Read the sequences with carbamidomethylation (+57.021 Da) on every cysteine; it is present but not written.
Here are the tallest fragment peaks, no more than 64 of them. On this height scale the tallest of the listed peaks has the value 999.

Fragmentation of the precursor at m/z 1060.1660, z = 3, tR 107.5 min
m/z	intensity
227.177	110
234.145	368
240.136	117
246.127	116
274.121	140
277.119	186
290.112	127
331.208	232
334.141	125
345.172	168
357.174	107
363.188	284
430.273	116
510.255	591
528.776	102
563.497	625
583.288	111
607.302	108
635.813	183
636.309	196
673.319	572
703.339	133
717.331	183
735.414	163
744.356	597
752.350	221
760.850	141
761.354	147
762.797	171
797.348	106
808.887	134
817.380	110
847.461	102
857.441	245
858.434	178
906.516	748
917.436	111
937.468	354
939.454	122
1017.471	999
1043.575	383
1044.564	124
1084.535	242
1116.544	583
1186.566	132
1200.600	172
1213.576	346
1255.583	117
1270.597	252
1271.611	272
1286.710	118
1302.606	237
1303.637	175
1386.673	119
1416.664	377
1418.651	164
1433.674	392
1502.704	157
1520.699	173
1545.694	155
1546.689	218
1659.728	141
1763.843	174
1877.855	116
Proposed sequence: KLHEGGLSDFEGYSLENWVCLAYFESK (99%)
Molecular formula: C145H208N34O45S; Calculated mass: 3177.4754 Da; Cleavages seen: 18 of 26; Measured neutral mass: 3177.476 Da; Order not fixed by the main ion series: K1-L7, S8-D9, S26-K27
Marked peaks: 234.145 y2 | 246.127 CL-CO internal | 274.121 CL internal | 277.119 FE internal | 334.141 FEG internal | 345.172 y3-H2O | 357.174 LEN internal | 363.188 y3 | 510.255 y4 | 607.302 b11 2+ | 635.813 b12 2+ | 673.319 y5 | 717.331 b13 2+ | 735.414 b7 | 744.356 y6 | 752.350 b14-NH3 2+ | 760.850 b14 2+ | 761.354 b14 2+ isotope | 808.887 b15-NH3 2+ | 857.441 y7 | 937.468 b9 | 1017.471 y8 | 1084.535 b10 | 1116.544 y9 | 1213.576 b11 | 1270.597 b12 | 1271.611 b12 isotope | 1302.606 y10 | 1416.664 y11 | 1433.674 b13 | 1502.704 b14-H2O | 1520.699 b14 | 1545.694 y12 | 1546.689 y12 isotope

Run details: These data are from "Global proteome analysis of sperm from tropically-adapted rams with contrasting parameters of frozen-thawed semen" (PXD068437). Species of origin: Ovis aries. Label-free shotgun proteomics of sperm from tropically adapted hair rams classified as high or low semen freezability based on the loss of post-thaw motility. Each ram contributed two pooled sperm samples, from odd- and even-numbered collection days, each run in technical duplicate. The aim was to find proteins linked to sperm cryotolerance. The sample: strain: hair sheep. Protease for the digest: trypsin. Measured on Q Exactive Plus.